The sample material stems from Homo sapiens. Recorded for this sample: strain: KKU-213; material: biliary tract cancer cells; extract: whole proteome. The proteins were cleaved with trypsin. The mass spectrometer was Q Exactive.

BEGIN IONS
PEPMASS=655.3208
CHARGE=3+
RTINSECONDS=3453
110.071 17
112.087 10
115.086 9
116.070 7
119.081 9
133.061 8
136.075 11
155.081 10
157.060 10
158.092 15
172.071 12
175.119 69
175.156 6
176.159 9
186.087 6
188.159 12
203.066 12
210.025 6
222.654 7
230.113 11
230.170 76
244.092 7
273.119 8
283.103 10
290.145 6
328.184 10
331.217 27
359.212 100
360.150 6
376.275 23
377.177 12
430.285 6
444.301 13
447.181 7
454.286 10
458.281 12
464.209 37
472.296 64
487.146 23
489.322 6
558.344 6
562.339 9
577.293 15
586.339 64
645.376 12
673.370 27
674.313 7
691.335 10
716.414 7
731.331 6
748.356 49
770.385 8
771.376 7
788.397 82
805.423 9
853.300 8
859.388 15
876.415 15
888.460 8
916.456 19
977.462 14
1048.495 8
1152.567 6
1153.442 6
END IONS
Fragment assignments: 175.119 is y1 +R; 290.145 is y2 +D; 377.177 is y3 +S; 464.209 is y4 +S; 577.293 is y5 +I; 691.335 is y6 +N; 748.356 is y7 +G; 876.415 is y8 +Q; 977.462 is y9 +T; 1048.495 is y10 +A; 359.212 is b1 +[+229.1629]-E; 472.296 is b2 +I; 586.339 is b3 +N; 673.370 is b4 +S; 788.397 is b5 +D; 916.456 is b6 +Q; 158.092 is y1-NH3; 273.119 is y2-NH3; 360.150 is y3-NH3; 447.181 is y4-NH3; 674.313 is y6-NH3; 731.331 is y7-NH3; 859.388 is y8-NH3; 454.286 is b2-H2O; 770.385 is b5-H2O; 771.376 is b5-NH3; 331.217 is a1; 444.301 is a2; 558.344 is a3; 645.376 is a4; 888.460 is a6; 172.071 is int(GN); 186.087 is int(QG); 203.066 is int(SD); 230.113 is int(TQ); 244.092 is int(DQ); 112.087 is R-NH3 immonium; 230.170 is tag ion
First choice: [+229.1629]-EINSDQATQGNISSDR - confident, 99%
Mods: a TMT 6/10/11-plex tag on the N-terminus; Chemical formula: C75[13C]4H131N24[15N]O33; Monoisotopic mass: 1962.9446 Da; Precursor error: -2.0 ppm; Bonds covered: 15 of 15; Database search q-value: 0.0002; Source protein: Sister chromatid cohesion protein PDS5 homolog A (PDS5A, Q29RF7); Residues: 1220-1235